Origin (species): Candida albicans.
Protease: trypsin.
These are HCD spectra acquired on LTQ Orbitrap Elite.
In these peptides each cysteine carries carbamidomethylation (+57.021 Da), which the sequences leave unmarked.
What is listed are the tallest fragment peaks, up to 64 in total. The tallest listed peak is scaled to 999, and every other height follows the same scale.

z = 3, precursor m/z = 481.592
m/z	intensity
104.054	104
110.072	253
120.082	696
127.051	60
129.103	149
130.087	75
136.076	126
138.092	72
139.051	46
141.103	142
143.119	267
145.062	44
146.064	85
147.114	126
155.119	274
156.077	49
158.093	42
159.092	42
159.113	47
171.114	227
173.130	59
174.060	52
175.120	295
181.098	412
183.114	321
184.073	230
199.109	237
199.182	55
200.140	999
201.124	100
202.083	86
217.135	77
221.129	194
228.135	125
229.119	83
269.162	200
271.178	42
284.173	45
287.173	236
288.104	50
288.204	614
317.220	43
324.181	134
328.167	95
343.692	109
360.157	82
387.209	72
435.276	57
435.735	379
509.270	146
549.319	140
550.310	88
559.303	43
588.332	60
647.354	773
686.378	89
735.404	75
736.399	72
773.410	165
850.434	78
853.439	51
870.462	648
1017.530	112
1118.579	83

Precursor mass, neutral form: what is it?
Neutral mass = 3 × (m/z − 1.00728) = 1441.754 Da.

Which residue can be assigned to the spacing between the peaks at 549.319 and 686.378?
The observed gap, 137.059, agrees with the residue mass of histidine (H), 137.059.

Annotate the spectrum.
175.120 y(1)
288.204 y(2)
435.276 y(3)
549.319 y(4)
686.378 y(5)
343.692 y(5) 2+
773.410 y(6)
387.209 y(6) 2+
870.462 y(7)
435.735 y(7) 2+
1017.530 y(8)
509.270 y(8) 2+
1118.579 y(9)
228.135 b(2)
158.093 y(1)-NH3
271.178 y(2)-NH3
853.439 y(7)-NH3
200.140 a(2)
171.114 PT-CO internal
181.098 PT-H2O internal
199.109 PT internal
110.072 immonium H
120.082 immonium F

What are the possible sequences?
{"NLPTFPSHNFIR": "99%"}

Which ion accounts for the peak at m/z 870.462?
The peak at m/z 870.462 is assigned to y(7), which represents the last 7 residues (PSHNFIR), charge 1+.

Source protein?
Phospholipid/glycerol acyltransferase domain-containing protein (CAALFM_C209070CA, A0A1D8PIC6), residues 151 to 162.

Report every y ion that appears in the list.
y1, y2, y3, y4, y5, y6, y7, y8 and y9.